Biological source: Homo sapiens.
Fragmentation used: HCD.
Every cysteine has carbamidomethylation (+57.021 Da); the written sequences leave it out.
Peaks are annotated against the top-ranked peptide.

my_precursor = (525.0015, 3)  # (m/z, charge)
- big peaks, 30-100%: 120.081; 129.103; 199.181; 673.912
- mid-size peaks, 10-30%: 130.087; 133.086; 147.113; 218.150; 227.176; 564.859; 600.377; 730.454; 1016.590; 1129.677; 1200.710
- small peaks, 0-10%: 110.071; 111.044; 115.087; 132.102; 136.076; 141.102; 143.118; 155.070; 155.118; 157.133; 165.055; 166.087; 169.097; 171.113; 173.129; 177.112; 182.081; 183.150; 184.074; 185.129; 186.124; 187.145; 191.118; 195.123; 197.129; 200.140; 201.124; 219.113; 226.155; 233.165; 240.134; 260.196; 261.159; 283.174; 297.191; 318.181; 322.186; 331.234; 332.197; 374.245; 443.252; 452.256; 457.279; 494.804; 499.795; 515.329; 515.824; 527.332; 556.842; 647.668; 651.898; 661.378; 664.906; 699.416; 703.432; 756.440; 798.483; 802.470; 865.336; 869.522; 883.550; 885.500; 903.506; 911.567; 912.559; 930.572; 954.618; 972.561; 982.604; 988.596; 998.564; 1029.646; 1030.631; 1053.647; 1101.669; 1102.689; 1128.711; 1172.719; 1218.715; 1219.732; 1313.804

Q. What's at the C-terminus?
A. K = lysine.

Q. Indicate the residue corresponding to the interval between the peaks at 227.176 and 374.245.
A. Spacing 147.069 -> phenylalanine (F), residue mass 147.068.

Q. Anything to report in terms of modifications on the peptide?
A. Nope.

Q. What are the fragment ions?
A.
* 147.113 = y1
* 218.150 = y2
* 331.234 = y3
* 703.432 = y7
* 930.572 = y9
* 1029.646 = y10
* 515.329 = y10++
* 1128.711 = y11
* 564.859 = y11++
* 600.377 = y12++
* 673.912 = y13++
* 730.454 = y14++
* 227.176 = b2
* 374.245 = b3
* 1129.677 = b11
* 129.103 = y1-H2O
* 130.087 = y1-NH3
* 200.140 = y2-H2O
* 201.124 = y2-NH3
* 912.559 = y9-H2O
* 457.279 = y9-NH3++
* 664.906 = y13-H2O++
* 199.181 = a2
* 143.118 = internal AV-CO
* 157.133 = internal LA-CO
* 171.113 = internal AV
* 185.129 = internal LA
* 191.118 = internal FA-CO
* 219.113 = internal FA
* 233.165 = internal LF-CO
* 261.159 = internal LF
* 318.181 = internal FAV
* 332.197 = internal LFA
* 120.081 = imm(F)

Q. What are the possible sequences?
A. ILFAVVARGTTILAK
Match probability: 0.99
Close rivals: none

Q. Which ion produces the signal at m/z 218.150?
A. m/z 218.150 is y2: the last 2 residues (AK), charge 1+.

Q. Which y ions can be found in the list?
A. y1, y2, y3, y7, y9, y10, y11, y12, y13 and y14.